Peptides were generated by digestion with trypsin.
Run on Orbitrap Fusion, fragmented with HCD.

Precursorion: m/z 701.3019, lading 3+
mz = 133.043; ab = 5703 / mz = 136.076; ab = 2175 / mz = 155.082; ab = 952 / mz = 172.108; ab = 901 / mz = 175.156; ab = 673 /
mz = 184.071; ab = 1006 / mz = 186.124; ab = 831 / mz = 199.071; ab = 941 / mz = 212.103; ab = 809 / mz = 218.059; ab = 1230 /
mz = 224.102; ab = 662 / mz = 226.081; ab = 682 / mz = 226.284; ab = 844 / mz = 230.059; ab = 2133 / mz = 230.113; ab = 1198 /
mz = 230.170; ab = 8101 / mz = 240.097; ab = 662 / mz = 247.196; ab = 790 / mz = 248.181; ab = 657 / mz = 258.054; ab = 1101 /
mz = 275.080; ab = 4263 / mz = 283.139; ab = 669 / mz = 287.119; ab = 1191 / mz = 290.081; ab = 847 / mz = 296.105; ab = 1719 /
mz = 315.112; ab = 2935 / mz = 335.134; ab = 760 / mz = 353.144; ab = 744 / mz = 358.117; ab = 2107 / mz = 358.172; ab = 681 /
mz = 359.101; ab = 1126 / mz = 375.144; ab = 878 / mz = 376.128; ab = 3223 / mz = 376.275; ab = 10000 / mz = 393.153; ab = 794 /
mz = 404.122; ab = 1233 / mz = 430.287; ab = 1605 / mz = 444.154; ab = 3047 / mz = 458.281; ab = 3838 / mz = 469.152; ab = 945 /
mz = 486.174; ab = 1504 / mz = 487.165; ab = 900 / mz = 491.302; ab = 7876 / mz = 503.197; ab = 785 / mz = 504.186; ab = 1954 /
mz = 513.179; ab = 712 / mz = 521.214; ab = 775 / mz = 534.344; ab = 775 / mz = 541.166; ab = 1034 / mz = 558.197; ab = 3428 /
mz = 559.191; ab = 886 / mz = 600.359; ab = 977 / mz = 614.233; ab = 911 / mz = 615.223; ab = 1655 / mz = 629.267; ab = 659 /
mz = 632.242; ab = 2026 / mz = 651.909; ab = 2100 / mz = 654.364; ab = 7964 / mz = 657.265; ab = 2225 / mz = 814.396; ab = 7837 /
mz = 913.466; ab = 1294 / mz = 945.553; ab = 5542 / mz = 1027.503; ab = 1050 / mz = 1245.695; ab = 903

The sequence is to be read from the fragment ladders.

Precursor m/z 701.3019 at 3+ works out to 2100.884 Da neutral mass.

Take water plus a proton (19.018) as the start and read the y series from the C-terminus:
y1 376.275: +357.257 = K(+229.16)
y2 491.302: +115.027 = D
y3 654.364: +163.062 = Y
y4 814.396: +160.032 = C(+57.02)
y5 913.466: +99.070 = V
y6 1027.503: +114.037 = N
MH+ minus the last y ion: 1074.39 = unidentified residues

The b ladder begins at 1.007 (a proton) and is read from the N-terminus:
b2 275.080: +274.073 = perhaps C(+57.02) + N (order unknown)
b3 376.128: +101.048 = T
b4 504.186: +128.058 = Q
b5 632.242: +128.056 = Q

b 632.242 plus y 1027.503 differs from the neutral mass plus two protons by 443.15 = unidentified residues

Partial sequence: [274.073 Da]TQQ[443.15 Da]NVC[Carbamidomethyl]YDK[TMT6plex].

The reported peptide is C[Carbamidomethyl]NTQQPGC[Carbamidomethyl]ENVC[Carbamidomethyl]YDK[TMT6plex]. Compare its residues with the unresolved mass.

The gap of 274.073 is C[Carbamidomethyl]N, calculated 274.074.
The gap of 443.15 is PGC[Carbamidomethyl]E, calculated 443.147.
Its calculated mass is 2100.887 Da, and the precursor gives 2100.884.

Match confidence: very strong
Identified fragments: 376.275 is y1, 491.302 is y2, 654.364 is y3, 814.396 is y4, 913.466 is y5, 1027.503 is y6, 275.080 is b2, 376.128 is b3, 504.186 is b4, 632.242 is b5, 258.054 is b2-NH3, 358.117 is b3-H2O, 359.101 is b3-NH3, 486.174 is b4-H2O, 487.165 is b4-NH3, 614.233 is b5-H2O, 615.223 is b5-NH3, 133.043 is a1, 155.082 is internal-PG, 212.103 is internal-TQ-H2O, 218.059 is internal-GC[Carbamidomethyl], 230.113 is internal-TQ, 283.139 is internal-QPG, 290.081 is internal-C[Carbamidomethyl]E, 315.112 is internal-PGC[Carbamidomethyl], 358.172 is internal-TQQ, 404.122 is internal-C[Carbamidomethyl]EN, 444.154 is internal-PGC[Carbamidomethyl]E, 558.197 is internal-PGC[Carbamidomethyl]EN, 657.265 is internal-PGC[Carbamidomethyl]ENV, 136.076 is imm Y, 230.170 is whole tag